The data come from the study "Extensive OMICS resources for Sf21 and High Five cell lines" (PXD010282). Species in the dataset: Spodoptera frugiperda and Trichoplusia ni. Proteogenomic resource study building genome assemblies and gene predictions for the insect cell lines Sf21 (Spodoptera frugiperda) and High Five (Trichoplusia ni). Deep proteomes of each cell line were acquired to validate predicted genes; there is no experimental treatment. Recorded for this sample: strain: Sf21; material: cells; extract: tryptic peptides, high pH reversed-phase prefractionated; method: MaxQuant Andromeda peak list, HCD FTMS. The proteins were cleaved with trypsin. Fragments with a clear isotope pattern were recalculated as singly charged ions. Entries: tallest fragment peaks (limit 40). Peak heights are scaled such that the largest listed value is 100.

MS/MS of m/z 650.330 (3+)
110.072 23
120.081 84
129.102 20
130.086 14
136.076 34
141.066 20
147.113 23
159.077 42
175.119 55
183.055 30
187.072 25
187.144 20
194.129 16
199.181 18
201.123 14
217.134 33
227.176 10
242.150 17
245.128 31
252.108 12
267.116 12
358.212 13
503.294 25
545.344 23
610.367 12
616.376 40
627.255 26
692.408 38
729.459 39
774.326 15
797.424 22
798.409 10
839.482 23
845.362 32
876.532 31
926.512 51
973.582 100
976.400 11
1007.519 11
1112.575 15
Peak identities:
  110.072 imm(H)
  120.081 imm(F)
  175.119 y1
  199.181 int(LI-CO)
  201.123 int(TV)
  217.134 int(PF-CO)
  227.176 int(LI)
  242.150 int(IQ)
  245.128 int(PF)
  252.108 b2
  358.212 y3-NH3
  503.294 y4
  616.376 y5
  627.255 b5
  729.459 y6
  774.326 b6
  845.362 b7
  876.532 y7
  973.582 y8
  976.400 b8
Candidates:
  HNIM[+15.9949]DFAMPFLIQTVR - 0.99
Bond coverage: 10 of 15; Measured neutral mass: 1947.968 Da